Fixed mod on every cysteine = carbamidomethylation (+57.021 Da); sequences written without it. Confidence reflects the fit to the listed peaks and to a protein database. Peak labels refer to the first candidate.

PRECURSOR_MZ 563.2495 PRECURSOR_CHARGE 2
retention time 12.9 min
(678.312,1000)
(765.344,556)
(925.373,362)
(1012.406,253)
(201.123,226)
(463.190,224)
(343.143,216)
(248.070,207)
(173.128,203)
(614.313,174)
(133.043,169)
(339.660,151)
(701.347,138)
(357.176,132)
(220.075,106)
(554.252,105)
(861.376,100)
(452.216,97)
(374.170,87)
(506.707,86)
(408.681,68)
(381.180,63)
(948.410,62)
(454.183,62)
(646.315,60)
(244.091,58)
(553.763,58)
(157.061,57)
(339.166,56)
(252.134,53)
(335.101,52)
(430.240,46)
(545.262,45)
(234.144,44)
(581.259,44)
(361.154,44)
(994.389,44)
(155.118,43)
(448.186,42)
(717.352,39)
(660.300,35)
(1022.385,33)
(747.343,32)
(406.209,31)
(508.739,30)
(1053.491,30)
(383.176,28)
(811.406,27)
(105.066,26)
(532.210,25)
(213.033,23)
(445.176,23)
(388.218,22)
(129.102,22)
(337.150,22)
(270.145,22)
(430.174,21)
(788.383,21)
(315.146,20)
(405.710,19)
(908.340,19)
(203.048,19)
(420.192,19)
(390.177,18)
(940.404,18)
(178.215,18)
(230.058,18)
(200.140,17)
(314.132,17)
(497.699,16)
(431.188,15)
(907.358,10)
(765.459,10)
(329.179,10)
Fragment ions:
234.144: y2
381.180: y3
452.216: y4
581.259: y5
678.312: y6
339.660: y6++
765.344: y7
383.176: y7++
925.373: y8
463.190: y8++
1012.406: y9
506.707: y9++
201.123: b2
361.154: b3
448.186: b4
129.102: y1-H2O
388.218: y4-CH4SO
614.313: y6-CH4SO
660.300: y6-H2O
701.347: y7-CH4SO
374.170: y7-H2O++
861.376: y8-CH4SO
907.358: y8-H2O
908.340: y8-NH3
431.188: y8-CH4SO++
454.183: y8-H2O++
948.410: y9-CH4SO
994.389: y9-H2O
497.699: y9-H2O++
343.143: b3-H2O
430.174: b4-H2O
173.128: a2
420.192: a4
220.075: internal SC-CO
230.058: internal SC-H2O
248.070: internal SC
314.132: internal SPE
335.101: internal SCS
445.176: internal PEAM[+15.9949]
532.210: internal PEAM[+15.9949]S
133.043: C(cam) immonium
Putative peptide: LSCSPEAM[+15.9949]SK, probability 99%
Formula: C44H76N12O18S2
Calculated monoisotopic mass: 1124.4842 Da
Share of listed intensity explained: 80%
Order taken from the database: S9-K10

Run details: Experimental condition: run type: standard; material: synthetic tryptic peptide pool. Acquired on Orbitrap Fusion ETD with HCD. These are synthetic peptides, not a digest.